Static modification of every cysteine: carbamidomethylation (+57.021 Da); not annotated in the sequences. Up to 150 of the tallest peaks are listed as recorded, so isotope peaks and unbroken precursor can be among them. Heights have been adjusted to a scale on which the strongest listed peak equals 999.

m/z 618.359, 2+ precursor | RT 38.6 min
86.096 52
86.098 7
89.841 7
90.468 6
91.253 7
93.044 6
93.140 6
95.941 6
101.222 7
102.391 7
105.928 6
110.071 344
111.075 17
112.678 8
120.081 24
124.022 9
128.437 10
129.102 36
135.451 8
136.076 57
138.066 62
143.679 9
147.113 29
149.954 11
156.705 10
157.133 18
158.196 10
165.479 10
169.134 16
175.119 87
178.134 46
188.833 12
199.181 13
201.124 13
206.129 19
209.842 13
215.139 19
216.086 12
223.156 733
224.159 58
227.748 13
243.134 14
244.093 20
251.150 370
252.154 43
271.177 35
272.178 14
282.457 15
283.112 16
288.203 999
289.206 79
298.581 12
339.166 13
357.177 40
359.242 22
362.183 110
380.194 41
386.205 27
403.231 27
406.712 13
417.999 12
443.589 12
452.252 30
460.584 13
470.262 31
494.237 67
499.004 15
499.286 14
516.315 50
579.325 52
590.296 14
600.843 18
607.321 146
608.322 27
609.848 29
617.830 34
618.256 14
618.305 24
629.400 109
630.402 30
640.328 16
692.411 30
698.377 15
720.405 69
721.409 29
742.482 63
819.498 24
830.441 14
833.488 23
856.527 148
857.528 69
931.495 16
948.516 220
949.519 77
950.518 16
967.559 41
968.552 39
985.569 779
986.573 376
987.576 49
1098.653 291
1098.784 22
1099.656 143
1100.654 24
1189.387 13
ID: HIENLIIDIR (99%)
Modified residues: none | Intensity explained: 87% | Cleavages seen: 9 of 9 | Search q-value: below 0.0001
Matched peaks: 175.12: y1 | 288.20: y2 | 403.23: y3 | 516.32: y4 | 629.40: y5 | 742.48: y6 | 856.53: y7 | 985.57: y8 | 1098.65: y9 | 251.15: b2 | 380.19: b3 | 494.24: b4 | 607.32: b5 | 720.41: b6 | 833.49: b7 | 948.52: b8 | 271.18: y2-NH3 | 386.21: y3-NH3 | 499.29: y4-NH3 | 967.56: y8-H2O | 362.18: b3-H2O | 590.30: b5-NH3 | 931.50: b8-NH3 | 223.16: a2 | 579.33: a5 | 692.41: a6 | 609.85: p-NH3++ | 215.14: IE-CO internal | 243.13: IE internal | 244.09: EN internal | 339.17: IEN-H2O internal | 357.18: IEN internal | 470.26: IENL internal | 86.10: imm L/I | 110.07: imm H | 111.08: imm H isotope | 224.16: a2 isotope | 252.15: b2 isotope | 272.18: y2-NH3 isotope | 289.21: y2 isotope | 608.32: b5 isotope | 630.40: y5 isotope | 721.41: b6 isotope | 857.53: y7 isotope | 949.52: b8 isotope | 950.52: b8 2nd isotope | 986.57: y8 isotope | 987.58: y8 2nd isotope | 1099.66: y9 isotope | 1100.65: y9 2nd isotope

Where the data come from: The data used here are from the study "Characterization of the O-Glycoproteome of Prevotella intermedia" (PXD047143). Species: Prevotella intermedia ATCC 25611 = DSM 20706. Recorded for this sample: strain: ATCC 25611. Peptides were generated by digestion with trypsin. Source instrument: Orbitrap Fusion Lumos.